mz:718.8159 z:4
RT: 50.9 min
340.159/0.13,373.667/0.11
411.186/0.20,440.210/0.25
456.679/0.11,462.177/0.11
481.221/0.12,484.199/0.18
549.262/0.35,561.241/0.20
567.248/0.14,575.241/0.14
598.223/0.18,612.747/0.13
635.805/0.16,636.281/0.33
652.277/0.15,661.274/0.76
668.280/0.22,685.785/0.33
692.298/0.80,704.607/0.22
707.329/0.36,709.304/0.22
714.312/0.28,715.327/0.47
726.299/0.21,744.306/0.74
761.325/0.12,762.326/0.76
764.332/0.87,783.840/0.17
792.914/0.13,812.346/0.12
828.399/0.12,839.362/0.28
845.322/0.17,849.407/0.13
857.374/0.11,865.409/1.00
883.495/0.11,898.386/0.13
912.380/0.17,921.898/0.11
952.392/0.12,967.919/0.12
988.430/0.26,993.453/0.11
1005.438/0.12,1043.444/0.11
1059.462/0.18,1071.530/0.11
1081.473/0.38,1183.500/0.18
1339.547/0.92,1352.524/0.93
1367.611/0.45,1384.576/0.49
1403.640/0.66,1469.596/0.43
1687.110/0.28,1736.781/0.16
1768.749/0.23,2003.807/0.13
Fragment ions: 549.262 = y5, 707.329 = y7 +AS, 865.409 = y9 +TG, 993.453 = y10 +Q, 1403.640 = y15, 462.177 = b3 +WM[+15.9949]Q, 561.241 = b4 +V, 762.326 = b6 +SN, 988.430 = b8 +PE, 1059.462 = b9 +A, 1469.596 = b13, 898.386 = y19-H2O^2+, 744.306 = b6-H2O, 1352.524 = b12-H2O, 714.312 = parent-H2O^4+, 340.159 = internal PGGQ
Best match: WM[+15.9949]QVSNPEAGETVPGGQAQTGASTESGR + an aluminium ion in place of three protons (+23.958 Da) (site open)
Posterior probability: 25%
Also possible: W[+15.9949]MQVSNPEAGETVPGGQAQTGASTESGR and an aluminium ion in place of three protons (+23.958 Da), position not fixed by the fragments (confidence 15%); anything else (confidence 60%)
Positional isomers that this scan does not fully resolve.
Neutral mass: 2871.234 Da

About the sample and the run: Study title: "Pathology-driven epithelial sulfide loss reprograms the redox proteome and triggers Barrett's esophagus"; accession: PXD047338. organism=Homo sapiens. The peptides result from digestion with trypsin. Source instrument: timsTOF Pro 2.